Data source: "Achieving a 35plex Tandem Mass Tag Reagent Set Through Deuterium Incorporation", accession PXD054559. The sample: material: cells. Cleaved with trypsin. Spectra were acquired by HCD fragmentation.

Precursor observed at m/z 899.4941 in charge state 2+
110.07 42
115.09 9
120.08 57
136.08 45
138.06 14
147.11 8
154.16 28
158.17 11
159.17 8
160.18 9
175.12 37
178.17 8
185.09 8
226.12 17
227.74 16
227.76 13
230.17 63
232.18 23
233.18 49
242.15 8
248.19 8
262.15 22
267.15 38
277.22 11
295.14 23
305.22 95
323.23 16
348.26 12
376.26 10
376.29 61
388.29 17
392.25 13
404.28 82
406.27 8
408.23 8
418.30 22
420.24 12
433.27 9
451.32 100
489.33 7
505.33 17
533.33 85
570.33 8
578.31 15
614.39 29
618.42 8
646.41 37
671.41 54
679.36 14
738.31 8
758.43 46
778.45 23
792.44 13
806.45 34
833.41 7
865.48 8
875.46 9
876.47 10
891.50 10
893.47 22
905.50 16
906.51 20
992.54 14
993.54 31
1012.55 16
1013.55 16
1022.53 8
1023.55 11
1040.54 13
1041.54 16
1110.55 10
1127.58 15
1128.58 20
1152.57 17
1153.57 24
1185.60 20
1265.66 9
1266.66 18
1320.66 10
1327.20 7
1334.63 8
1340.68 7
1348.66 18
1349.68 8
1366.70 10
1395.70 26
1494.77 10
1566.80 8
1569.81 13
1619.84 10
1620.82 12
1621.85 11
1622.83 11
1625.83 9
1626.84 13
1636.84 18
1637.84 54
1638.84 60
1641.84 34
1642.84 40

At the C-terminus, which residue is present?
Lysine, K.

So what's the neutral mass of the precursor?
Take the m/z, subtract 1.00728, multiply what remains by 2, and you get 1796.974 Da.

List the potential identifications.
[+304.2071]-VELC[+57.0215]SFSGYK[+304.2071]
Certainty: firm

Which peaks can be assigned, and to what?
Imm-F 120.08 | Imm-Y 136.08 | cleaved tag 305.22 | a1 376.29 | b1 404.28 | y1 451.32 | a2 505.33 | b2 533.33 | y2 614.39 | a3 618.42 | b3 646.41 | y3 671.41 | y4 758.43 | a4 778.45 | b4 806.45 | a5 865.48 | b5-H2O 875.46 | b5 893.47 | y5 905.50 | y6 992.54 | a6 1012.55 | a6 M+1 1013.55 | b6-H2O 1022.53 | b6 1040.54 | b6 M+1 1041.54 | b7 1127.58 | b7 M+1 1128.58 | y7 1152.57 | y7 M+1 1153.57 | y8 1265.66

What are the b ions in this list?
b1, b2, b3, b4, b5, b6 and b7.

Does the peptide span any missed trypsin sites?
Zero.